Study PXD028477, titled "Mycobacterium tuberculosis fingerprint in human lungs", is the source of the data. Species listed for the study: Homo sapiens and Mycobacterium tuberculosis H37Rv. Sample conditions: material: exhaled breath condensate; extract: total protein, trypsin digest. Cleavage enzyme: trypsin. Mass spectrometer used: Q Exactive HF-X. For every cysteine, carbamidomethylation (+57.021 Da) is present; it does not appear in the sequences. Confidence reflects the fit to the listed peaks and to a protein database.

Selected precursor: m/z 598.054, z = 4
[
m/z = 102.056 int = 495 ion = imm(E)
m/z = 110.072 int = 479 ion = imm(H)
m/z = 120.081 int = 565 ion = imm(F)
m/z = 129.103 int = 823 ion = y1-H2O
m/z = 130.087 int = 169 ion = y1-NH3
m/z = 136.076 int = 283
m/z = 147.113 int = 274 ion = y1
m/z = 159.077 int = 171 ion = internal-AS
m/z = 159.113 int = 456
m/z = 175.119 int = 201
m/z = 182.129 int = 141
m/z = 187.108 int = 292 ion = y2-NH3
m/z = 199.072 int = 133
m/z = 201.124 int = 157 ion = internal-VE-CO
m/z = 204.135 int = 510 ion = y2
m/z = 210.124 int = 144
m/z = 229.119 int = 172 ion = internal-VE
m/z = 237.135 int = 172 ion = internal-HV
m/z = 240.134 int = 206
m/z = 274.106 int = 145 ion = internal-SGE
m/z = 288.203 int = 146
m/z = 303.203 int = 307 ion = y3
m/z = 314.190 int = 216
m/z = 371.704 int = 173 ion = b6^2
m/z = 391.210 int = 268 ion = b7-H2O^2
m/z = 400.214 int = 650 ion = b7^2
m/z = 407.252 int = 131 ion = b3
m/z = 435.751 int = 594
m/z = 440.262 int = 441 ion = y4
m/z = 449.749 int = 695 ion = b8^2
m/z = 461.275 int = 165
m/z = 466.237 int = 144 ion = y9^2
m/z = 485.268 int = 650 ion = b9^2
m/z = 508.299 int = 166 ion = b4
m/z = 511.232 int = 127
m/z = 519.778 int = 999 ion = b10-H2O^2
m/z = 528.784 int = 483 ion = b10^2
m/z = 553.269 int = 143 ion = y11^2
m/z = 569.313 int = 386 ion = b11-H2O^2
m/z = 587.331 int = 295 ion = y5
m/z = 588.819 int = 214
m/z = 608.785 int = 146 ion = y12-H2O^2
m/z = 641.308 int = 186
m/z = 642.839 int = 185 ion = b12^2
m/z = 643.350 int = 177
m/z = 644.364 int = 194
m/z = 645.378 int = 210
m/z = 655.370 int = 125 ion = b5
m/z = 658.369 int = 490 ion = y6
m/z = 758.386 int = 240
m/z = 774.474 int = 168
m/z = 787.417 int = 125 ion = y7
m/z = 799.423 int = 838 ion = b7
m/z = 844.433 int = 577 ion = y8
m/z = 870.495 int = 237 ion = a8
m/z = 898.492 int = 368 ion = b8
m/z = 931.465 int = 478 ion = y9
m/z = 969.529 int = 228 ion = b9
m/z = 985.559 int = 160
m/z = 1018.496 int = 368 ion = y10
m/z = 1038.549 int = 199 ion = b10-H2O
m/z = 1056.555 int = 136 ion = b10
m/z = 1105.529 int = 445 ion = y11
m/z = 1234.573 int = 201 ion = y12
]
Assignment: LRHTFSGVASVESSSGEAFHVGK (very high, 98%)
Modified residues: none
Elemental formula: C104H161N31O34
Bonds covered: 20 of 22
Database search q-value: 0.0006
Species: Bos taurus
Termini: one end was not made by the enzyme